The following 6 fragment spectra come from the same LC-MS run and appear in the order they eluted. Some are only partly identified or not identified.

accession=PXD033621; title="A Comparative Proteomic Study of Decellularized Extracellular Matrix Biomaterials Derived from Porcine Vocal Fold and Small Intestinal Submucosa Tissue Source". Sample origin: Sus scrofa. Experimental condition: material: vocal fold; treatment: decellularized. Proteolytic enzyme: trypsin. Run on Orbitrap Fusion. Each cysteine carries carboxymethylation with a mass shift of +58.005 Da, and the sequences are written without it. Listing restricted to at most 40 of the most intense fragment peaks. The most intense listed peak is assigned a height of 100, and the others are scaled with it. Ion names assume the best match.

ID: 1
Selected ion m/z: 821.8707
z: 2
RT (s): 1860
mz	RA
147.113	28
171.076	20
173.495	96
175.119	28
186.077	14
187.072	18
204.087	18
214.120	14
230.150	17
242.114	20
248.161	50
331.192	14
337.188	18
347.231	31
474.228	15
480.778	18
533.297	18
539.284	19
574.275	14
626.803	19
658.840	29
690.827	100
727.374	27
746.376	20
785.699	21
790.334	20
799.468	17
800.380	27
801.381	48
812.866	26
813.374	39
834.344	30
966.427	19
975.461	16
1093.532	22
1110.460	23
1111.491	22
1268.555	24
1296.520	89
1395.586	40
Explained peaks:
  147.113 y1
  187.072 int EG
  230.150 y2-H2O
  248.161 y2
  347.231 y3
  533.297 y5
  690.827 y12++
  812.866 prec-H2O++
  813.374 prec-H2O++ 13C
  834.344 b7
  1110.460 b9
  1296.520 b11
  1395.586 b12
Interpretation: FDEGRNDFEGEVTK
Probability correct: 90%
Calculated mass: 1641.7271 Da | Matched intensity: 44%

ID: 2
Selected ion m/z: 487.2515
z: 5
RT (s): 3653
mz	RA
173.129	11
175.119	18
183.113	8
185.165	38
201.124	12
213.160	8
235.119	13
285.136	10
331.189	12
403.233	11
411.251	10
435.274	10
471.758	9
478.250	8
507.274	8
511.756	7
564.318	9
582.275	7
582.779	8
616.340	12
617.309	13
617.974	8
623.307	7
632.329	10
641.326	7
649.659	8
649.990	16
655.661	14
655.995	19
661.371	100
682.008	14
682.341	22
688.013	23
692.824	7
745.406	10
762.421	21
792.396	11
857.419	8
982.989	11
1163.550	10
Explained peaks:
  173.129 int LS-CO
  175.119 y1
  183.113 int LS-H2O
  185.165 a2
  201.124 int LS
  213.160 b2
  235.119 int PH
  285.136 int HF
  331.189 y5++
  435.274 y3
  507.274 y8++
  564.318 y4
  623.307 y15+++
  641.326 y11-H2O++
  655.661 y16+++
  655.995 y16+++ 13C
  661.371 y5
  688.013 y17+++
  762.421 y6
  792.396 y13++
  857.419 y14-NH3++
  982.989 y16++
Interpretation: VLSAPPHFHFGQTNHTPEFLR
Probability correct: 99%
Calculated mass: 2431.2185 Da | Matched intensity: 66%

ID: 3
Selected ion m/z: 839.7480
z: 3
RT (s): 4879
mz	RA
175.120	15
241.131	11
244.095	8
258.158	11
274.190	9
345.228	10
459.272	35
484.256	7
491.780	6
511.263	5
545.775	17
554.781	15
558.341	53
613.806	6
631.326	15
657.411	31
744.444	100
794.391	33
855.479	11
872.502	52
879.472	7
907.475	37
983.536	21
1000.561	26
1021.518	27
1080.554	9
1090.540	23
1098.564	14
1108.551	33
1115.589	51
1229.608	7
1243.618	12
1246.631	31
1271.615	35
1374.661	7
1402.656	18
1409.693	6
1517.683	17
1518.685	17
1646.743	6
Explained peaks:
  175.120 y1
  241.131 b2-NH3
  244.095 int DQ
  258.158 b2
  274.190 y2
  345.228 y3
  459.272 y4
  484.256 b4
  491.780 y9-H2O++
  511.263 b8++
  545.775 b9-H2O++
  554.781 b9++
  558.341 y5
  631.326 b5
  657.411 y6
  744.444 y7
  794.391 b6
  855.479 y8-NH3
  872.502 y8
  907.475 b7
  983.536 y9-NH3
  1000.561 y9
  1021.518 b8
  1080.554 a9
  1090.540 b9-H2O
  1098.564 y10-NH3
  1108.551 b9
  1115.589 y10
  1229.608 y11-NH3
  1243.618 a10
  1246.631 y11
  1271.615 b10
  1374.661 a11
  1402.656 b11
  1409.693 y12
  1517.683 b12
  1518.685 b12 13C
Interpretation: TRPEFYLNSYMDQQSVVNAVR
Probability correct: 99%
Calculated mass: 2516.2118 Da | Matched intensity: 98%

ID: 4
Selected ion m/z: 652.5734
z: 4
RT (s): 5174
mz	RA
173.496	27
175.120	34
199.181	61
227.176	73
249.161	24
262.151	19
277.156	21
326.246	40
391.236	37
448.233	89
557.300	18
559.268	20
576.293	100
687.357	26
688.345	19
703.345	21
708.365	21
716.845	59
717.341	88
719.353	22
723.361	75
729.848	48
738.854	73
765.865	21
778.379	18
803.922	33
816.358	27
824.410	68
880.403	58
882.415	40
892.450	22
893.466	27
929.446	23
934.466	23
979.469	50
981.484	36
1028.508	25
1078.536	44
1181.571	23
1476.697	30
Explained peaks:
  175.120 y1
  262.151 y2
  448.233 y3
  557.300 y9-H2O++
  559.268 y4-NH3
  576.293 y4
  708.365 b7
  723.361 y5
  729.848 b14-H2O++
  738.854 b14++
  778.379 b15-H2O++
  824.410 y6
  892.450 b17++
  934.466 b18-NH3++
  1181.571 b11
  1476.697 b14
Interpretation: AGETVHLQCLAHGTPPLTFQWSR
Probability correct: 90%
Calculated mass: 2606.2700 Da | Matched intensity: 43%

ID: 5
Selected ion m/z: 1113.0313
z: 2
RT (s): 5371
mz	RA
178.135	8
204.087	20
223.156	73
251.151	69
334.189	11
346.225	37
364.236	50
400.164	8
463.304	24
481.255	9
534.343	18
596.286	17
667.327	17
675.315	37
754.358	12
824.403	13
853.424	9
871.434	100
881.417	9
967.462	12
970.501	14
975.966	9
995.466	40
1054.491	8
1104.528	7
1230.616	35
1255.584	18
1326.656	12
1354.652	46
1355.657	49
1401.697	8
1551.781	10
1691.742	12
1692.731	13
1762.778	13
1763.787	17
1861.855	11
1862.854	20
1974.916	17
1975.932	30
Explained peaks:
  223.156 a2
  251.151 b2
  334.189 int PVH
  346.225 b3-H2O
  364.236 b3
  400.164 int HFD
  463.304 b4
  481.255 int PVHF
  534.343 b5
  596.286 int PVHFD
  667.327 int PVHFDA
  675.315 y6
  824.403 b7
  853.424 y8-H2O
  871.434 y8
  881.417 b8
  970.501 y9
  995.466 b9
  1054.491 b19++
  1104.528 prec-NH3++
  1230.616 y11
  1255.584 b11
  1326.656 y12-H2O
  1354.652 b12
  1355.657 b12 13C
  1401.697 y13
  1691.742 y15
  1692.731 y15 13C
  1762.778 y16
  1763.787 y16 13C
  1861.855 y17
  1862.854 y17 13C
  1974.916 y18
  1975.932 y18 13C
Interpretation: HIIVACEGNPYVPVHFDASV
Probability correct: 90%
Calculated mass: 2224.0623 Da | Matched intensity: 92%

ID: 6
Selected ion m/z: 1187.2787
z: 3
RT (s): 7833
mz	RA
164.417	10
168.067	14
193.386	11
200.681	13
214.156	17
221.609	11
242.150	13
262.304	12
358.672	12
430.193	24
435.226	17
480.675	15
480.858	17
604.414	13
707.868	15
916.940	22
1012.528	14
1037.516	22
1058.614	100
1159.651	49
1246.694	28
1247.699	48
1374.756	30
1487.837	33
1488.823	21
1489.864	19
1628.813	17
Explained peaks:
  214.156 a2
  242.150 b2
  430.193 int VSEN
  1058.614 y10
  1159.651 y11
  1246.694 y12
  1374.756 y13
  1487.837 y14
Interpretation: QIPFPSGTALQADSMVSENVIQSTPVTTILSEAK
Probability correct: 60%